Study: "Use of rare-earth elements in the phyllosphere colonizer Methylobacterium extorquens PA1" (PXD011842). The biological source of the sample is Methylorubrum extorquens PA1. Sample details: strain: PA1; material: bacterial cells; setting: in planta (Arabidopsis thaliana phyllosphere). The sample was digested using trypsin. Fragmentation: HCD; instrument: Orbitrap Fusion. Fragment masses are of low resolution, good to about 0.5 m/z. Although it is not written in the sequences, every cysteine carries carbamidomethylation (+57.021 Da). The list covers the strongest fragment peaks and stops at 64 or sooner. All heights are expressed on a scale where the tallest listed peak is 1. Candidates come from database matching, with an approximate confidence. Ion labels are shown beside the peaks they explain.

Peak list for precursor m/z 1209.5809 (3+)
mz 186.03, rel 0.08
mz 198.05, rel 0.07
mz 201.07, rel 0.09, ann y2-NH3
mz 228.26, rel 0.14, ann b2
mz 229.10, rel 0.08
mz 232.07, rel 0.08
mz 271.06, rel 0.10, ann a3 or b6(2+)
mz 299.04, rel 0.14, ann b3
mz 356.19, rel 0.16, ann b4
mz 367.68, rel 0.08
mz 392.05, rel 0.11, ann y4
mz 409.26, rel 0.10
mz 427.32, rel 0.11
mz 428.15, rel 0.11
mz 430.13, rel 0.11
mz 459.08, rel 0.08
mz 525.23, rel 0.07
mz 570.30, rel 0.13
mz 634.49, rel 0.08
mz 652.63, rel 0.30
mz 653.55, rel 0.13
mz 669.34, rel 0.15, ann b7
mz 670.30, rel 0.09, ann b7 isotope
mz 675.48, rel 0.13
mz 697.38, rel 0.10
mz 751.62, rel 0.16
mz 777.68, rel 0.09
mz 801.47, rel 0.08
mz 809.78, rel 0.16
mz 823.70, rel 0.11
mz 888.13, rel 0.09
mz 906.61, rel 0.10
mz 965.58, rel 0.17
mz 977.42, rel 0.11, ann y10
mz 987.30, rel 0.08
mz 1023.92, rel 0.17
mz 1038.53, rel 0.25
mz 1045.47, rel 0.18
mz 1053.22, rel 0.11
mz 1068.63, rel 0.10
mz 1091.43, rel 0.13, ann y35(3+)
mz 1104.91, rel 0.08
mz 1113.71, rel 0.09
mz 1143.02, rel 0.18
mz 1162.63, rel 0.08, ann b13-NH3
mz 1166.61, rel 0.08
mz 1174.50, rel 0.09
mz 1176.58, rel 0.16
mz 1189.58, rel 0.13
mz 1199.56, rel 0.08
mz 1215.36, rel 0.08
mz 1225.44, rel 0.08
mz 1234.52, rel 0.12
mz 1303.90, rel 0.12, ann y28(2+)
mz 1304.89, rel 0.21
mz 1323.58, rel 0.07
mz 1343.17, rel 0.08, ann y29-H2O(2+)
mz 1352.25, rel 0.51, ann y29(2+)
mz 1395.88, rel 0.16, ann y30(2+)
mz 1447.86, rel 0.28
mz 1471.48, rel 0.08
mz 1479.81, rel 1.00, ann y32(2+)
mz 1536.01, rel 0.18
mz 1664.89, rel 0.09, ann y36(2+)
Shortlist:
#1 NLAGGQQPASPGTVGAM(ox)NNVGAGQGVGN(deam)KPGSDQTSSAK | 40%
#2 NLAGGQQPASPGTVGAM(ox)NN(deam)VGAGQGVGNKPGSDQTSSAK | 15%
#3 NLAGGQQPASPGTVGAM(ox)N(deam)NVGAGQGVGNKPGSDQTSSAK | 15%
#4 NLAGGQQPASPGTVGAM(ox)NNVGAGQ(deam)GVGNKPGSDQTSSAK | 10%
The site of the modification is ambiguous.